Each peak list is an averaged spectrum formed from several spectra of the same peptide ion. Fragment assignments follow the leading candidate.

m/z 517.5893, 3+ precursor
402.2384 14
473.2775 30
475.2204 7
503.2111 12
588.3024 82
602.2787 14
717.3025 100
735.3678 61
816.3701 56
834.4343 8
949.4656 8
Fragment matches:
y3 402.2384
y4 473.2775
y5 588.3024
y6 735.3678
y7 834.4343
y8 949.4656
b3 503.2111
b4 602.2787
b5 717.3025
b6 816.3701
a3 475.2204
Best hit: RC(cam)WVDVFDAINR
Certainty: very strong, 99%
Mods: carbamidomethylation on C2 | Theoretical neutral mass: 1549.7460 Da

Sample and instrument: Species sampled: Zea mays. MS/MS fragmentation: CID.